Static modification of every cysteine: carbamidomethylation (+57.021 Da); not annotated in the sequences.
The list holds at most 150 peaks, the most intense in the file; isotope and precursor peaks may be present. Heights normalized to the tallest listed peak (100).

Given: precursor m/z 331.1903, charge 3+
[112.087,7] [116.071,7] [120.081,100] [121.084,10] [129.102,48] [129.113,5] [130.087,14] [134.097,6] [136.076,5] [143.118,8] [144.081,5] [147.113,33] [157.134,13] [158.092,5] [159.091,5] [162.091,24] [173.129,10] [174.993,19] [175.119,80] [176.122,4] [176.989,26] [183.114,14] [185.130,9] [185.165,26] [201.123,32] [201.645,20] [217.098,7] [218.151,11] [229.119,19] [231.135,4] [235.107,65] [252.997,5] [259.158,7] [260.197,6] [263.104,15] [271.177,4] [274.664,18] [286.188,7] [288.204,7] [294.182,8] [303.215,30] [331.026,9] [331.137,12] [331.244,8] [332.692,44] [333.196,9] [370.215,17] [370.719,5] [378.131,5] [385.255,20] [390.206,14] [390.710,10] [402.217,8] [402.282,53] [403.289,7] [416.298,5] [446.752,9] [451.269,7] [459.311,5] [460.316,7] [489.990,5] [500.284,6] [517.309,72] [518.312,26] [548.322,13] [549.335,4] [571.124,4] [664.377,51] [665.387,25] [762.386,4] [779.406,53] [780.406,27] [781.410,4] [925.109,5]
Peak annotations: 175.119: y1 +R, 303.215: y2 +K, 402.282: y3 +V, 201.645: y3²⁺, 517.309: y4 +D, 259.158: y4²⁺, 664.377: y5 +F, 779.406: y6 +D, 390.206: y6²⁺, 446.752: y7²⁺ +L, 158.092: y1-NH3, 286.188: y2-NH3, 385.255: y3-NH3, 500.284: y4-NH3, 185.165: a2, 201.123: int LD-CO, 229.119: int LD, 235.107: int DF-CO, 263.104: int DF, 378.131: int DFD, 112.087: imm(R-NH3), 120.081: imm(F), 129.113: imm(R), 121.084: imm(F)+i, 176.122: y1+i, 390.710: y6²⁺+i, 403.289: y3+i, 518.312: y4+i, 780.406: y6+i, 781.410: y6+2i
Call: VLDFDVKR (confident, 99%)
Elemental formula: C45H74N12O13
Calculated monoisotopic mass: 990.5498 Da
Bond coverage: 7 of 7
Protein match: E3 ubiquitin-protein ligase HUWE1 (HUWE1, Q7Z6Z7)
Taxon: Homo sapiens
Residues whose order the peaks leave open: none

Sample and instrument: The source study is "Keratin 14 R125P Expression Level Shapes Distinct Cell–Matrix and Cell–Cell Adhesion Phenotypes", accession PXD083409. The analysed material came from Homo sapiens. Digestion was done with trypsin. The instrument in this experiment was Q Exactive HF.